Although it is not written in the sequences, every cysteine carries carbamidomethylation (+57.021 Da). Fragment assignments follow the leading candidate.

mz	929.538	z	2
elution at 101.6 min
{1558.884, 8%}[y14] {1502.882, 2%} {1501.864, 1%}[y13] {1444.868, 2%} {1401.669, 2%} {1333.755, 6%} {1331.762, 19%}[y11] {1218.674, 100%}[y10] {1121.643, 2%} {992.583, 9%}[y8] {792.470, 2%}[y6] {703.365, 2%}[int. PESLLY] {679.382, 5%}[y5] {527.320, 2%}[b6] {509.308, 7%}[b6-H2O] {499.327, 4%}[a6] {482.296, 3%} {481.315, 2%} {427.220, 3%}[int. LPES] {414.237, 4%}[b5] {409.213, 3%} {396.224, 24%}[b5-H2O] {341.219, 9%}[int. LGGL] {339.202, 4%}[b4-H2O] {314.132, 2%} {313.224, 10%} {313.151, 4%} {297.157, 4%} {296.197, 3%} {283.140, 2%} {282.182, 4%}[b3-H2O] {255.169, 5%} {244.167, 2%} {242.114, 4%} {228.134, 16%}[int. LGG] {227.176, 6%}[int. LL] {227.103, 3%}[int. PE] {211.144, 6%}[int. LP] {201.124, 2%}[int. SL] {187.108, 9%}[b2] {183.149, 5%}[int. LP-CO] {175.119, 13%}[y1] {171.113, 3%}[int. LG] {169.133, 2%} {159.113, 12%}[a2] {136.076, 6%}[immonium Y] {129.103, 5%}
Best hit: SVLGGLLPESLLYVLER [0.99]
Theoretical neutral mass: 1857.0612 Da; Intensity explained: 82%; Cleavages seen: 10 of 16; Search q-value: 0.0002

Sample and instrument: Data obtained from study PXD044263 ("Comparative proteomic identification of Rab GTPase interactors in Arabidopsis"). Derived from Arabidopsis thaliana. Sample conditions: strain: Col-0; material: roots; treatment: naphthyl acetic acid; dose: 5 µM; time: 3 days after treatment (17 days growth); medium: 0.3x Murashige and Skoog, 1% sucrose, liquid; extract: anti-GFP co-immunoprecipitation of crosslinked microsomes. Digestion: trypsin. Acquisition instrument: Q Exactive.